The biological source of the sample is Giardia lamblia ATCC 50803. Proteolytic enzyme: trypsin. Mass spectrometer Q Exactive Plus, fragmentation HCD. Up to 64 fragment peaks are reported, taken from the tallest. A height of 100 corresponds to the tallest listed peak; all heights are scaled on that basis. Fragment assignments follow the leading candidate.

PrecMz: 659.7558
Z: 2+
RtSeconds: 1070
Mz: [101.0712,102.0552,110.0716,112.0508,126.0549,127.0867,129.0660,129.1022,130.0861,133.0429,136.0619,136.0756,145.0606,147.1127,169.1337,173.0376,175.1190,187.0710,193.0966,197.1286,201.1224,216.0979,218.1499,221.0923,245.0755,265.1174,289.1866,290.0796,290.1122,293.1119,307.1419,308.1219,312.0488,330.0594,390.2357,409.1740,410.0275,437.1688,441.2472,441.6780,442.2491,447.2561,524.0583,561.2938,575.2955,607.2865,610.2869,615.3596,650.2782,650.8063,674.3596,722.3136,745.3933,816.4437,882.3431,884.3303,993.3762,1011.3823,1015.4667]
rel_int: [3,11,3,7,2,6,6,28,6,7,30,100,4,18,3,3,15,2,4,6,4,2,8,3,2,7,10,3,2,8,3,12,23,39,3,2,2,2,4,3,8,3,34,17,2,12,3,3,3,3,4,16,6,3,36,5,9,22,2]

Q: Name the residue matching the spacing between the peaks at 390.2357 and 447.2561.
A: The residue mass of glycine (G) is 57.0215, which matches the gap of 57.0204.

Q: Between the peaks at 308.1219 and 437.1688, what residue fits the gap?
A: The spacing of 129.0469 matches glutamate (E), whose residue mass is 129.0426.

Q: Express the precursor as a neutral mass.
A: 1317.497 Da, found by subtracting 1.00728 from the m/z and multiplying the difference by 2.

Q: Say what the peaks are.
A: 136.0756 = immonium Y; 882.3431 = y_8; 129.1022 = y_1-H2O; 1011.3823 = y_9; 147.1127 = y_1; 722.3136 = y_7; 308.1219 = b_3; 607.2865 = y_6; 102.0552 = immonium E; 289.1866 = y_3; 993.3762 = y_9-H2O; 218.1499 = y_2; 293.1119 = int. YE; 133.0429 = immonium C(cam); 265.1174 = int. YE-CO; 130.0861 = y_1-NH3; 145.0606 = b_2; 201.1224 = y_2-NH3; 193.0966 = int. GY-CO; 447.2561 = y_5; 290.0796 = int. EC[+57.0215]; 221.0923 = int. GY; 441.6780 = y_8^2+; 390.2357 = y_4; 409.1740 = a_4; 437.1688 = b_4; 290.1122 = b_3-H2O

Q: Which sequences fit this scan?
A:
  SGYEC[+57.0215]DC[+57.0215]GTAAK	99%

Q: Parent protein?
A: High cysteine membrane protein EGF-like (GL50803_00113531, A8BEA6, Giardia intestinalis), residues 642 to 653; number of other genes with the same peptide: 3.

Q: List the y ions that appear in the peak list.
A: y1, y2, y3, y4, y5, y6, y7, y8 and y9.